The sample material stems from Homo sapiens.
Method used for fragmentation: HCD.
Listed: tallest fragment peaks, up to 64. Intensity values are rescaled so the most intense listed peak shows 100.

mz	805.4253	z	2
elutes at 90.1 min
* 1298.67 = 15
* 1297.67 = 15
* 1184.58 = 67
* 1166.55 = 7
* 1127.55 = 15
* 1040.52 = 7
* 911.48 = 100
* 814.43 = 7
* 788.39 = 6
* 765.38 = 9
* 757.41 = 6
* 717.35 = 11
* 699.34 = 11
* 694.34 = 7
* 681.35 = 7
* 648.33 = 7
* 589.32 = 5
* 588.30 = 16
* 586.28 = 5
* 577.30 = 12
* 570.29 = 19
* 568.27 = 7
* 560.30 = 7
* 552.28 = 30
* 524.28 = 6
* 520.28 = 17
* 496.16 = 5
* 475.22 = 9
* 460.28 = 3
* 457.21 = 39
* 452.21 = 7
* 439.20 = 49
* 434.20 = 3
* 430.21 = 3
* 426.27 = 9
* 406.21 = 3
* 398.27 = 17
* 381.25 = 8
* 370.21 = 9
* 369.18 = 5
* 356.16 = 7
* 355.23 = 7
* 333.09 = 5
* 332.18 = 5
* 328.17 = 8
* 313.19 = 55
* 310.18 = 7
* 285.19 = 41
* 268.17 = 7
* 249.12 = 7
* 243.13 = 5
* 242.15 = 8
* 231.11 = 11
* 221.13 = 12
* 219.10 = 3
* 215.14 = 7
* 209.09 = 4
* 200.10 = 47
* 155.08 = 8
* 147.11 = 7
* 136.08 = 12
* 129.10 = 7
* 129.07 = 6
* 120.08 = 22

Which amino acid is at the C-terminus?
That is lysine (K).

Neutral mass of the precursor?
In daltons, 1608.836, from (m/z − 1.00728) × 2.

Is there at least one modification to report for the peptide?
No modifications to list.

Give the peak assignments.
[(147.11, "y1"), (460.28, "y4"), (589.32, "y5"), (757.41, "y7"), (814.43, "y8"), (911.48, "y9"), (1040.52, "y10"), (1127.55, "y11"), (1184.58, "y12"), (1297.67, "y13"), (129.07, "b2"), (200.10, "b3"), (313.19, "b4"), (426.27, "b5"), (129.10, "y1-H2O"), (1166.55, "y12-H2O"), (681.35, "b8-H2O"), (285.19, "a4"), (398.27, "a5"), (155.08, "int PG"), (215.14, "int EL-CO"), (242.15, "int GAL"), (243.13, "int EL"), (355.23, "int GALI"), (452.21, "int PGPAE"), (1298.67, "y13 13C")]

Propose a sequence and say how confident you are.
AGALIGSEPGPAEELAK
Confidence: confident
Other possibilities: none

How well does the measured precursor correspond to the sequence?
The calculated m/z comes out at 805.4252, for an error of +0.1 ppm.

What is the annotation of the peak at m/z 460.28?
Peak m/z 460.28 -> y4: the last 4 residues (ELAK), charge 1+.

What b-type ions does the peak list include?
b2, b3, b4 and b5.